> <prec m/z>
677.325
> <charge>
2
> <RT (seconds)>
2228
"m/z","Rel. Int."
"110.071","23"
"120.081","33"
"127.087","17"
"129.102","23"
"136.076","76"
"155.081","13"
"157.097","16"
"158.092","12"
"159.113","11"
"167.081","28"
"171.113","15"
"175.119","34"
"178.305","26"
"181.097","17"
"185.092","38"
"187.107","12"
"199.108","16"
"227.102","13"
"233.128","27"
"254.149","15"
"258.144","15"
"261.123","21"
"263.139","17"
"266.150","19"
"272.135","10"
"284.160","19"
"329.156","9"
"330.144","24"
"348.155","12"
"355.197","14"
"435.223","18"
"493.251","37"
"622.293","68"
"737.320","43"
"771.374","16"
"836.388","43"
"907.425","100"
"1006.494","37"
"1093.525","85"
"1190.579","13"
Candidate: YPSVAVDEFGNR
Confidence: 99%
Next best: -
Explained intensity: 80% | Bonds covered: 9 of 11 | Species: Scylla paramamosain | Precursor neutral mass: 1352.635 Da | Order taken from the database: F9-N11
Assigned peaks:
imm. F	120.081
imm. Y	136.076
PS-CO internal	157.097
y1-NH3	158.092
SV-CO internal	159.113
PS-H2O internal	167.081
VA internal	171.113
y1	175.119
PS internal	185.092
SV internal	187.107
a2	233.128
SVA internal	258.144
b2	261.123
PSV-H2O internal	266.150
y2-NH3	272.135
PSV internal	284.160
y3-NH3	329.156
b3-H2O	330.144
b3	348.155
PSVA internal	355.197
y4	493.251
y5	622.293
y6	737.320
y7	836.388
y8	907.425
y9	1006.494
y10	1093.525
y11	1190.579

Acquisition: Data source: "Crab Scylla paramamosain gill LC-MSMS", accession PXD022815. The analysed material came from Scylla paramamosain. Protease: trypsin. Fragment spectra were generated by HCD and measured on Orbitrap Fusion Lumos.